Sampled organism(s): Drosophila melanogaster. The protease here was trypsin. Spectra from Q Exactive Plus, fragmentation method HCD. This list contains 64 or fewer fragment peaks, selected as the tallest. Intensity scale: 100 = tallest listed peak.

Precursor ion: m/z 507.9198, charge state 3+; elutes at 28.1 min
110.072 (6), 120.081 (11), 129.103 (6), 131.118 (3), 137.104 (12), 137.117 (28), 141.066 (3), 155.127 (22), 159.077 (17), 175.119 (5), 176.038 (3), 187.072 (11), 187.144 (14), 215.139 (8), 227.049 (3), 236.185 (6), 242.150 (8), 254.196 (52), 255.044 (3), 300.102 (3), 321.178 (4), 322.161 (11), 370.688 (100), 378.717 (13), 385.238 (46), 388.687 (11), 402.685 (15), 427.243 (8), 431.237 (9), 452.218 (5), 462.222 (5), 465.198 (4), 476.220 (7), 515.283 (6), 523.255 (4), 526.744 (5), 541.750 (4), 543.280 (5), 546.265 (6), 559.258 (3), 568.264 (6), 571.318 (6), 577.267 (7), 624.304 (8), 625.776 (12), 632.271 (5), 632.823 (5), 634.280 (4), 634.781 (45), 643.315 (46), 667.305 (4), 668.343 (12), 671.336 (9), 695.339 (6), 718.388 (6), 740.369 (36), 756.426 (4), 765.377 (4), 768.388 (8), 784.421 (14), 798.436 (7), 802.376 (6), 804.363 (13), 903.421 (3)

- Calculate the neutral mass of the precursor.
  Mass (neutral) 1520.738 Da, computed as (m/z − 1.00728) × 3.

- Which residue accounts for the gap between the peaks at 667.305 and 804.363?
  Gap 137.058: histidine (H), residue mass 137.059.

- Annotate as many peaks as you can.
  - y1 +K(+8), 155.13
- y2 +V, 254.20
- y5 +TTD, 571.32
- y6 +F, 718.39
- y10(2+), 632.82
- y11(2+) +A, 668.34
- b2 +DA, 187.07
- b6, 667.31
- b7 +H, 804.36
- b7(2+), 402.69
- b8(2+) +F, 476.22
- b9(2+) +T, 526.74
- b10(2+) +T, 577.27
- b11(2+) +D, 634.78
- y1-18, 137.12
- y2-18, 236.19
- b10-18(2+), 568.26
- b11-18(2+), 625.78
- a2, 159.08
- internal FTTD, 465.20
- imm. H, 110.07
- imm. F, 120.08

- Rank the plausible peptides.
  1) DAANR(+10)EHFTTDVK(+8) 0.99

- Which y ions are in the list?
  y1, y2, y5, y6, y10 and y11.

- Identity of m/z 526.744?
  m/z 526.744 is assigned as b9(2+), that is, the first 9 residues (DAANREHFT), charge 2+.